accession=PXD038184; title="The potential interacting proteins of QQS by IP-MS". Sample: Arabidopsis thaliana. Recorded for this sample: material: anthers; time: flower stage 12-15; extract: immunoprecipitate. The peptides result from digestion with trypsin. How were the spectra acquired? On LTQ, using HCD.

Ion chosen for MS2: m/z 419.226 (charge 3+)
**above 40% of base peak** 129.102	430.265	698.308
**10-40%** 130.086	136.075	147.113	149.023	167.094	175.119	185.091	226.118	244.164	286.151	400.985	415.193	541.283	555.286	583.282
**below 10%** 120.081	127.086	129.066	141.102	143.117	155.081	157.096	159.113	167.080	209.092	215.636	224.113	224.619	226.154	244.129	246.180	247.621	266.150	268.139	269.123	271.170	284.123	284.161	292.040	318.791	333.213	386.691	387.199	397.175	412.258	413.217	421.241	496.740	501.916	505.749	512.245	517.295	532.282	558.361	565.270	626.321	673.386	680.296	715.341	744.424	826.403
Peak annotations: [(129.102, "y1-H2O"), (130.086, "y1-NH3"), (147.113, "y1"), (157.096, "PS-CO internal"), (167.080, "PS-H2O internal"), (185.091, "PS internal"), (215.636, "y4 2+"), (226.154, "KP internal"), (244.129, "DK internal"), (246.180, "y2"), (247.621, "b4-H2O 2+"), (266.150, "PSV-H2O internal"), (268.139, "b2-H2O"), (269.123, "b2-NH3"), (271.170, "y5-NH3 2+"), (284.123, "PAD internal"), (284.161, "PSV internal"), (286.151, "b2"), (333.213, "y3"), (387.199, "a3"), (412.258, "y4-H2O"), (413.217, "precursor-H2O 3+"), (415.193, "b3"), (421.241, "y8 2+"), (430.265, "y4"), (496.740, "b9-H2O 2+"), (505.749, "b9 2+"), (512.245, "b4"), (555.286, "b10 2+"), (558.361, "y5"), (565.270, "b5-H2O"), (583.282, "b5"), (673.386, "y6"), (680.296, "b6-H2O"), (698.308, "b6"), (744.424, "y7"), (826.403, "b7")]
Top hit: EREPADKPSVK
Estimated probability: 0.99
Monoisotopic mass: 1254.6568 Da | Backbone bonds with an ion: 9 of 10 | Measured neutral mass: 1254.656 Da | Residues whose order the peaks leave open: E1-R2